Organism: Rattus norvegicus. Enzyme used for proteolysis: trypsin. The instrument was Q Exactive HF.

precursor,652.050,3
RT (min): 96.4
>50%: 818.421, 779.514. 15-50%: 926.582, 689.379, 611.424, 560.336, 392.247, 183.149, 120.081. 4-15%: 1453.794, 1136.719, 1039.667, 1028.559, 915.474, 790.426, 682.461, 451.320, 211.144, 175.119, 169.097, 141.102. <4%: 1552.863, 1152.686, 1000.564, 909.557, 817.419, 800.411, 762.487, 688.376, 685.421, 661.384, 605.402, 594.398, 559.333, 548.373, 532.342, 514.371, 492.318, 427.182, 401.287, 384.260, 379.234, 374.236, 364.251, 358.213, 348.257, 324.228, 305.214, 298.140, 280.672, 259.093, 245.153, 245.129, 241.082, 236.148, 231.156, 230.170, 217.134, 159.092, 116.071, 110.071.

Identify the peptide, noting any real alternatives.
#1 (tmtpro)-SPAEEPLFPAPLLLR - 99%

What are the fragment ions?
779.514 = y7; 818.421 = b5; 689.379 = b4; 926.582 = y8; 611.424 = y5; 120.081 = imm(F); 560.336 = b3; 183.149 = int. PL-CO; 392.247 = b1; 211.144 = int. PL; 1136.719 = y10; 682.461 = y6; 1028.559 = b7; 1039.667 = y9; 915.474 = b6; 790.426 = a5; 175.119 = y1; 169.097 = int. PA; 141.102 = int. PA-CO; 800.411 = b5-H2O; 762.487 = y7-NH3; 594.398 = y5-NH3; 324.228 = int. PLL; 259.093 = int. EE; 661.384 = a4; 1000.564 = a7; 492.318 = int. PAPLL; 241.082 = int. EE-H2O; 379.234 = int. PAPL; 358.213 = int. PLF; 532.342 = a3; 401.287 = y3; 514.371 = y4; 305.214 = cleaved tag; 427.182 = int. PAEE; 245.129 = int. FP; 605.402 = int. PAPLLL; 298.140 = int. PAE; 909.557 = y8-NH3; 217.134 = int. FP-CO; 364.251 = a1; 384.260 = y3-NH3